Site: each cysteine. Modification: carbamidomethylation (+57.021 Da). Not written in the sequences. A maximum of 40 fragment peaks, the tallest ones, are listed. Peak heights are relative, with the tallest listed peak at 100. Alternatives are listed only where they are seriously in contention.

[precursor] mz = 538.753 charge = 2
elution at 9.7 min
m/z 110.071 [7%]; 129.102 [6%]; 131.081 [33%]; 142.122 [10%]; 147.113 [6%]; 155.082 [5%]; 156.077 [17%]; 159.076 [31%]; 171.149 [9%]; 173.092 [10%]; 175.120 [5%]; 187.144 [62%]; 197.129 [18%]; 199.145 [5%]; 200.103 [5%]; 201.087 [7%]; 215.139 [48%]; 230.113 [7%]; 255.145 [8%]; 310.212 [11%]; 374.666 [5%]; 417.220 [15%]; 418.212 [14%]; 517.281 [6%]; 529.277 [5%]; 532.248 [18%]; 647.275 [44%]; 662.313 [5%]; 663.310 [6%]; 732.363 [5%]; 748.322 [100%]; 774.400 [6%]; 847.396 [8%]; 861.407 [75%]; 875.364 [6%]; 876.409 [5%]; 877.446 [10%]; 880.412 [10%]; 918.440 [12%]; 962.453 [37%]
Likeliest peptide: SAADNTVYVH, 99%
Modifications: none
Monoisotopic mass: 1075.4934 Da
Matched intensity: 21%
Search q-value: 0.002
Neutral mass: 1075.491 Da
Cleavage: one end was not made by the enzyme
Order not fixed by the main ion series: S1-A2, N5-T6
Peak identities: y1+ at 156.077, y2+ at 255.145, y3+ at 418.212, y4+ at 517.281, y6+ at 732.363, y7+ at 847.396, y8+ at 918.440, b2+ at 159.076, b3+ at 230.113, a2+ at 131.081, imm(H) at 110.071

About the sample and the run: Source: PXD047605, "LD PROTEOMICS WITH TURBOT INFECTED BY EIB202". The specimen is from Scophthalmus maximus. Recorded for this sample: material: liver lipid droplets; time: 48 hours post-injection; treatment: PBS injection (control). The protein sample was treated with trypsin for digestion. Instrument: Q Exactive HF, HCD.